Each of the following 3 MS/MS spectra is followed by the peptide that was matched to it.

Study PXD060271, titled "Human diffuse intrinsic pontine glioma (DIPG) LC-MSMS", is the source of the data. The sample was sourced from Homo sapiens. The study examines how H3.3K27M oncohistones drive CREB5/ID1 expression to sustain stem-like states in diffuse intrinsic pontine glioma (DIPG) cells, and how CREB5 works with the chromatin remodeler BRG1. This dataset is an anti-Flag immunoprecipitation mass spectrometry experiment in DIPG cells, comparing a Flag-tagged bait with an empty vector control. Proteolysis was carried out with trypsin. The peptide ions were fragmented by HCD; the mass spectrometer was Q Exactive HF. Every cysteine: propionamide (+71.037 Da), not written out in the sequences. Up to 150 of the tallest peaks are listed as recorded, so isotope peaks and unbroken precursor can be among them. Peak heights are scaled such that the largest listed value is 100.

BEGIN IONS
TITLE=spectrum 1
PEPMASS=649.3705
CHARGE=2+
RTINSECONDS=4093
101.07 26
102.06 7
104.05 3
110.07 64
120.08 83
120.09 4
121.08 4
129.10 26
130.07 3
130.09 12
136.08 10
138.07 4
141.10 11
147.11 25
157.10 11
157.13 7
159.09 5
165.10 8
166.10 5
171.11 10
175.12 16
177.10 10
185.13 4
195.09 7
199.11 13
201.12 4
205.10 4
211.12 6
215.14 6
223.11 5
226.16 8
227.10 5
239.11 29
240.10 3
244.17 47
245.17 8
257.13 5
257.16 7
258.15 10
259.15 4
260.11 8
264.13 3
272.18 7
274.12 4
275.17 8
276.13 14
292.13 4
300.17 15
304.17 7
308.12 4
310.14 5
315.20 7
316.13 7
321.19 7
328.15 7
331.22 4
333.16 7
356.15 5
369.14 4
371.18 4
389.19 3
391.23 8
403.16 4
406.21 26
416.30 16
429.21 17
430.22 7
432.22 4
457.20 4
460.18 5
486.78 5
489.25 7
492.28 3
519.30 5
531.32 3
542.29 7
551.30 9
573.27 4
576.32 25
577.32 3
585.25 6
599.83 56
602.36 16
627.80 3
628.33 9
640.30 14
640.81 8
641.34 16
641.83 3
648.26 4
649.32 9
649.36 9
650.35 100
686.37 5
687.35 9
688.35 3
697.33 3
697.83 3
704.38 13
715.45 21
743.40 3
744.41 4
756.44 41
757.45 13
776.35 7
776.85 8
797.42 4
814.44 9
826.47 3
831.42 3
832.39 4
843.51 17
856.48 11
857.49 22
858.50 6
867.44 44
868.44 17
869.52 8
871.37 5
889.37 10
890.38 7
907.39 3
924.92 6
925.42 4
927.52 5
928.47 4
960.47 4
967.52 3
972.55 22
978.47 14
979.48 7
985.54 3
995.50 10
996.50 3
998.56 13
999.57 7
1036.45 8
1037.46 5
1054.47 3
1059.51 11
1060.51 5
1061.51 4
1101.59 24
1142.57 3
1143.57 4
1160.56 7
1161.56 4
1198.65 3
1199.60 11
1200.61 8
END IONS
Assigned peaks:
175.12  y1
416.30  y3
756.44  y7
869.52  y8
998.56  y9
300.17  b2
429.21  b3
542.29  b4
995.50  b9
257.16  y5-NH3^2
321.19  y6-H2O^2
272.18  a2
967.52  a9
102.06  E immonium
159.09  W immonium
430.22  b3 M+1
Best hit: IWEIPEGGLKR
Match confidence: high, 90%

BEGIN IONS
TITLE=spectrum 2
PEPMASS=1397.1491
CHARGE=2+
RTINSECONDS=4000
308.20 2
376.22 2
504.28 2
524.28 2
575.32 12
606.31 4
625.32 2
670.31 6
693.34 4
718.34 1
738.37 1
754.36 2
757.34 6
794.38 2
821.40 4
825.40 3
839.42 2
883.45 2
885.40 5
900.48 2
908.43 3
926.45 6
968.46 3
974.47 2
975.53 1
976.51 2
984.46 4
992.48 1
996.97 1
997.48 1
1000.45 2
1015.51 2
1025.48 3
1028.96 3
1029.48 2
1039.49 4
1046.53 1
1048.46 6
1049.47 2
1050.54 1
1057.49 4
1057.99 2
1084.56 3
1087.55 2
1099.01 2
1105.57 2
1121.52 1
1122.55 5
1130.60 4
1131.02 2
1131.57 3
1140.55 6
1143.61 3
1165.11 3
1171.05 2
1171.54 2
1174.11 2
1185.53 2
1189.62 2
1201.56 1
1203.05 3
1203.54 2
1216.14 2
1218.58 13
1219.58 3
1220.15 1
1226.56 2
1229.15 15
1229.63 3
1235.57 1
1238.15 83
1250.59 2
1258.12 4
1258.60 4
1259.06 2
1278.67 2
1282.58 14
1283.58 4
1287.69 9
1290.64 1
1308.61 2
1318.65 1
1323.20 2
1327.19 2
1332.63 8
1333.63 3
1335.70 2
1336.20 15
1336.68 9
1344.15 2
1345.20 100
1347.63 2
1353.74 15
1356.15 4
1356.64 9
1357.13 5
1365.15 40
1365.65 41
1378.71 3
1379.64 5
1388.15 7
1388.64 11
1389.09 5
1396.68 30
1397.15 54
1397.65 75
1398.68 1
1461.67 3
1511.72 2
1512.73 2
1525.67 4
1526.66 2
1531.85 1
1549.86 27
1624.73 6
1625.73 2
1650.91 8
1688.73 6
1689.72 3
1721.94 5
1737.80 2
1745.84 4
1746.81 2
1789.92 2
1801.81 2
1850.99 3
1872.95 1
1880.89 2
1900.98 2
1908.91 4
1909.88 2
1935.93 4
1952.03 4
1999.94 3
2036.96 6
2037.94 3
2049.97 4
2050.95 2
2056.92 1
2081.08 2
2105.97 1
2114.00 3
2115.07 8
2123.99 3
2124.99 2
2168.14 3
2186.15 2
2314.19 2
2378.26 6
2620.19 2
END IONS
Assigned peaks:
670.31  y5
757.34  y6
885.40  y7
1048.46  y8
1185.53  y9
1282.58  y10
1525.67  y12
1688.73  y13
1801.81  y14
1999.94  y16
1000.45  y16^2
2056.92  y17
1028.96  y17^2
1057.49  y18^2
1131.02  y19^2
1203.05  y21^2
794.38  b8
992.48  b10
1105.57  b11
1511.72  b14
1745.84  b16
1908.91  b17
2036.96  b18
2123.99  b19
606.31  y5-CH4SO
693.34  y6-CH4SO
1121.52  y9-CH4SO
1218.58  y10-CH4SO
1332.63  y11-CH4SO
1461.67  y12-CH4SO
1624.73  y13-CH4SO
1935.93  y16-CH4SO
968.46  y16-CH4SO^2
2049.97  y18-CH4SO
1025.48  y18-CH4SO^2
1171.05  y21-CH4SO^2
974.47  b10-H2O
1087.55  b11-H2O
2105.97  b19-H2O
1365.15  precursor-CH4SO^2
1388.15  precursor-H2O^2
1397.15  precursor^2
1049.47  y8 M+1
1057.99  y18^2 M+1
1203.54  y21^2 M+1
1219.58  y10-CH4SO M+1
1283.58  y10 M+1
1333.63  y11-CH4SO M+1
1365.65  precursor-CH4SO^2 M+1
1388.64  precursor-H2O^2 M+1
1397.65  precursor^2 M+1
1512.73  b14 M+1
1625.73  y13-CH4SO M+1
1689.72  y13 M+1
2037.94  b18 M+1
2124.99  b19 M+1
Best hit: IFQGSFGGPTLYENPHYQSPNM[Oxidation]HR
Match confidence: very high, 99%

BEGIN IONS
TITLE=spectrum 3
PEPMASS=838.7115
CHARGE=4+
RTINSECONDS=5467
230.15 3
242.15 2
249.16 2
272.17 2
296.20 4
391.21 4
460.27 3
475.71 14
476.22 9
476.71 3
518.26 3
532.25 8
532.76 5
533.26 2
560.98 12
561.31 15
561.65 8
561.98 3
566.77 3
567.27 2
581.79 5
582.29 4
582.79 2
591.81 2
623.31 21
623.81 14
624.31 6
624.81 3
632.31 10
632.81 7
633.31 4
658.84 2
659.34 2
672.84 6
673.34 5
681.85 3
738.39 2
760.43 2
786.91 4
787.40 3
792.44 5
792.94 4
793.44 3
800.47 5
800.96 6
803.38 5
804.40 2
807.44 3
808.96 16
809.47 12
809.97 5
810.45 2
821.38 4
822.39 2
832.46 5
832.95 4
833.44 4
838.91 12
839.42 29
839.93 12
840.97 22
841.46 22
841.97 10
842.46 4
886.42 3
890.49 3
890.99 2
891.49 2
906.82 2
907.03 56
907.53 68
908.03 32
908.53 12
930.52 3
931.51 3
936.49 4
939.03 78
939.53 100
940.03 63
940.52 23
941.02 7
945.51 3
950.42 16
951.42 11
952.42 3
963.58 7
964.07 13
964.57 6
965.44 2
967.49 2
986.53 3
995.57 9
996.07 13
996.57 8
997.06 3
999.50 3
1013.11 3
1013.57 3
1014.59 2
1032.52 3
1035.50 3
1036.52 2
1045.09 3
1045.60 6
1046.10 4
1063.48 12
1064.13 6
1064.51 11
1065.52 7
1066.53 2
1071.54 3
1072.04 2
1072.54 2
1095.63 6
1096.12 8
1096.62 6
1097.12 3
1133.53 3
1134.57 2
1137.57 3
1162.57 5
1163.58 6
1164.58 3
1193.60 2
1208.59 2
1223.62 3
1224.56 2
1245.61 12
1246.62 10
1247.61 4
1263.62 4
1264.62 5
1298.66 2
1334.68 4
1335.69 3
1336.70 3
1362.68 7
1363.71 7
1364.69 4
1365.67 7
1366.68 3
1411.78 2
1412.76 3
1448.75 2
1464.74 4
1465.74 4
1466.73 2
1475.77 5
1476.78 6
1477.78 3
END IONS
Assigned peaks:
518.26  y5
792.44  y15^2
840.97  y16^2
560.98  y16^3
890.49  y17^2
939.03  y18^2
995.57  y19^2
1045.09  y20^2
1095.63  y21^2
391.21  b3
803.38  b6
950.42  b7
475.71  b7^2
1063.48  b8
532.25  b8^2
1162.57  b9
581.79  b9^2
1263.62  b10
632.31  b10^2
1362.68  b11
681.85  b11^2
1475.77  b12
738.39  b12^2
786.91  b13^2
945.51  b25^3
760.43  y15-CH4SO^2
808.96  y16-CH4SO^2
832.46  y16-NH3^2
907.03  y18-CH4SO^2
930.52  y18-NH3^2
886.42  b7-CH4SO
999.50  b8-CH4SO
1245.61  b10-H2O
623.31  b10-H2O^2
672.84  b11-H2O^2
1411.78  b12-CH4SO
1134.57  a9
1334.68  a11
476.22  b7^2 M+1
476.71  b7^2 M+2
532.76  b8^2 M+1
533.26  b8^2 M+2
561.31  y16^3 M+1
561.65  y16^3 M+2
582.29  b9^2 M+1
582.79  b9^2 M+2
623.81  b10-H2O^2 M+1
624.31  b10-H2O^2 M+2
624.81  b10-H2O^2 M+3
632.81  b10^2 M+1
673.34  b11-H2O^2 M+1
792.94  y15^2 M+1
793.44  y15^2 M+2
809.47  y16-CH4SO^2 M+1
809.97  y16-CH4SO^2 M+2
832.95  y16-NH3^2 M+1
841.46  y16^2 M+1
841.97  y16^2 M+2
842.46  y16^2 M+3
890.99  y17^2 M+1
891.49  y17^2 M+2
907.53  y18-CH4SO^2 M+1
908.03  y18-CH4SO^2 M+2
908.53  y18-CH4SO^2 M+3
939.53  y18^2 M+1
940.03  y18^2 M+2
940.52  y18^2 M+3
951.42  b7 M+1
952.42  b7 M+2
996.07  y19^2 M+1
996.57  y19^2 M+2
1246.62  b10-H2O M+1
1264.62  b10 M+1
1335.69  a11 M+1
1336.70  a11 M+2
1476.78  b12 M+1
1477.78  b12 M+2
Best hit: YARPEWM[Oxidation]IVTVLPVPPLSVRPAVVM[Oxidation]QGSAR
Match confidence: high, 90%